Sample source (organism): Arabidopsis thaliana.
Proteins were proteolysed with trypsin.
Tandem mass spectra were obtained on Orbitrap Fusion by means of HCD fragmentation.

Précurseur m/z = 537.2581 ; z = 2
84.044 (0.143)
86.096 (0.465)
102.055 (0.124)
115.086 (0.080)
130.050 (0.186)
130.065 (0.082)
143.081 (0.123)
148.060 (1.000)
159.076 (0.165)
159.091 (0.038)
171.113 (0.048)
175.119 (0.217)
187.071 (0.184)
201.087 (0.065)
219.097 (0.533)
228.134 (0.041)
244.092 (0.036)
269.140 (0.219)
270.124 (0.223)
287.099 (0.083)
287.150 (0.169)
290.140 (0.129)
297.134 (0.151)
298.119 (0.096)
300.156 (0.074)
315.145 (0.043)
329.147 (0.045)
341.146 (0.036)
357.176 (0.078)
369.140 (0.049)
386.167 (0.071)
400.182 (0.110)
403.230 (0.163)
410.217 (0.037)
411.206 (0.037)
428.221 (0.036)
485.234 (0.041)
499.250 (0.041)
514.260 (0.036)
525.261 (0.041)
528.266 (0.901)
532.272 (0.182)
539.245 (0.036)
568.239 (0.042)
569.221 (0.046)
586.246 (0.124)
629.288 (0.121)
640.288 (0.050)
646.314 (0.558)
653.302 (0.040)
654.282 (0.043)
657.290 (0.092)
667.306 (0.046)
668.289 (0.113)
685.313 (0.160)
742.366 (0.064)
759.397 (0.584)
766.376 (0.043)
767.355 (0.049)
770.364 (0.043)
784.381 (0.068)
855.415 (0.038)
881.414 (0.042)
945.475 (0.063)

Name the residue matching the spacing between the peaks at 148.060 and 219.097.
The peaks are 71.037 apart, matching alanine (A) with residue mass 71.037.

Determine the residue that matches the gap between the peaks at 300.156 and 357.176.
Gap: 57.020 | Match: glycine (G) | Residue mass: 57.021

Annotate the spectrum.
{"y1 +E": 148.060, "y2 +A": 219.097, "b2 +DA": 187.071, "b3 +L": 300.156, "b4 +G": 357.176, "b6 +ND": 586.246, "b7 +V": 685.313, "b8 +V": 784.381, "b9 +A": 855.415, "y1-H2O": 130.050, "y2-H2O": 201.087, "b6-H2O": 568.239, "b6-NH3": 569.221, "b7-H2O": 667.306, "b7-NH3": 668.289, "b8-H2O": 766.376, "b8-NH3": 767.355, "a2": 159.076, "int(GND)": 287.099, "int(NDV)": 329.147, "int(GNDV)": 386.167, "int(LGND)": 400.182, "imm E-H2O": 84.044, "imm L/I": 86.096, "imm E": 102.055}

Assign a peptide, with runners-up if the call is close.
1) DALGNDVVAAE (confidence 99%)